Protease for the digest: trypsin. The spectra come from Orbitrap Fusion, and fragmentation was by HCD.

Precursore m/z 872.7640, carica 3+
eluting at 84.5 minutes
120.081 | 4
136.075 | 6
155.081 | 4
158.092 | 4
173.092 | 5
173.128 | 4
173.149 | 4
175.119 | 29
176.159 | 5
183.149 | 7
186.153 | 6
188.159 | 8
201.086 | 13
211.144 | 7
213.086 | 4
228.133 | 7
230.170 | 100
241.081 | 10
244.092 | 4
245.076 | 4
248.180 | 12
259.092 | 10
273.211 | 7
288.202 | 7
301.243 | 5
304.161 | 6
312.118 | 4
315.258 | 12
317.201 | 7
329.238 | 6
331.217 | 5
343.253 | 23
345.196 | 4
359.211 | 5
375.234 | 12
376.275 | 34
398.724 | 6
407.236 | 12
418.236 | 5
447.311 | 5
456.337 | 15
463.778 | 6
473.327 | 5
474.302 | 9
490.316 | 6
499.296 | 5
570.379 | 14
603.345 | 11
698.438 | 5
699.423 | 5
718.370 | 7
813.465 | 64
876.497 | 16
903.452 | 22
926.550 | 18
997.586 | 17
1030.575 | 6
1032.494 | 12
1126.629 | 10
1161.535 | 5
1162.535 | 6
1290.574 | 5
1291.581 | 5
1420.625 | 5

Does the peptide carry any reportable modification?
Yes. Reportable: a TMT 6/10/11-plex tag on the N-terminus.

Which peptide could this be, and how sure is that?
(+229.16)-LINQDLAEAEEEEGQDEVSLR
Certainty: 0.99
Close rivals: none

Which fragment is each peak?
| m/z | ion |
|---|---|
| 158.092 | y1-NH3 |
| 173.092 | internal-AE-CO |
| 175.119 | y1 |
| 201.086 | internal-AE |
| 228.133 | internal-IN |
| 230.170 | intact tag |
| 241.081 | internal-EE-H2O |
| 244.092 | internal-QD |
| 245.076 | internal-DE |
| 259.092 | internal-EE |
| 288.202 | y2 |
| 315.258 | a1 |
| 343.253 | b1 |
| 375.234 | y3 |
| 456.337 | b2 |
| 474.302 | y4 |
| 570.379 | b3 |
| 603.345 | y5 |
| 698.438 | b4 |
| 718.370 | y6 |
| 813.465 | b5 |
| 903.452 | y8 |
| 926.550 | b6 |
| 997.586 | b7 |
| 1032.494 | y9 |
| 1126.629 | b8 |
| 1161.535 | y10 |
| 1162.535 | y10 isotope |
| 1290.574 | y11 |
| 1291.581 | y11 isotope |

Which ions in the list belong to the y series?
y1, y2, y3, y4, y5, y6, y8, y9, y10 and y11.

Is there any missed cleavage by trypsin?
The peptide contains none.

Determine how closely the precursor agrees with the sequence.
Calculated m/z 872.7661 implies an error of -2.4 ppm.

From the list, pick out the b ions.
b1, b2, b3, b4, b5, b6, b7 and b8.